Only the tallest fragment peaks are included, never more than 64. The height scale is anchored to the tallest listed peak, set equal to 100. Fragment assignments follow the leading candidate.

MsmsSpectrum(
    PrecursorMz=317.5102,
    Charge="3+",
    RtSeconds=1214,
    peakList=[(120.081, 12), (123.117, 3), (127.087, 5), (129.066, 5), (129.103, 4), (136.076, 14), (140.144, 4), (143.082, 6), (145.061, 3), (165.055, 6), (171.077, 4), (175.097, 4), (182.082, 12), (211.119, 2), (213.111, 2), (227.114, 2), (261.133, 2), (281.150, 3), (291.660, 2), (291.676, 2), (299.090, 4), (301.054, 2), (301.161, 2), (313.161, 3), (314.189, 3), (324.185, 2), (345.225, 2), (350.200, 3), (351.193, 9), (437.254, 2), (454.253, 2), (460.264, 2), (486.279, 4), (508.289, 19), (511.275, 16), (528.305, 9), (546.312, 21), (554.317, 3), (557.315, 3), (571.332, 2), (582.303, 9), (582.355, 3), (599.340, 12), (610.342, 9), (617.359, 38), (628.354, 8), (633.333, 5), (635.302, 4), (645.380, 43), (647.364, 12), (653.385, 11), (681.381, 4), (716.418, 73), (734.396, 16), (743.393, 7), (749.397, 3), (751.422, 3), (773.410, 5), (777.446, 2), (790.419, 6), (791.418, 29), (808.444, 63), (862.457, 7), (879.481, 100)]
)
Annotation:
182.082  y1 +Y
281.150  y2 +V
437.254  y3 +R
508.289  y4 +A
751.422  y6 +SR
808.444  y7 +G
879.481  y8 +A
143.082  b2 +AA
647.364  y5-NH3
324.185  y5-NH3++
734.396  y6-NH3
791.418  y7-NH3
862.457  y8-NH3
129.066  internal-AG
145.061  internal-GS
301.161  internal-GSR
136.076  Y immonium
Call: AAGSRARVY (0.99)
Mass error: -0.6 ppm
Share of listed intensity explained: 44%
Residues whose order the peaks leave open: S4-R5

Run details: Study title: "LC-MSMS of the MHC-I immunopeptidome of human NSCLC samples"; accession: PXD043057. This sample is of Homo sapiens origin. Sample conditions: material: lung tumor tissue; clinical group: non-small cell lung carcinoma; extract: MHC class I immunoprecipitation (W6/32), eluted peptides. Keep in mind that nobody digested this sample with a protease before measuring it. The spectra were recorded on orbitrap.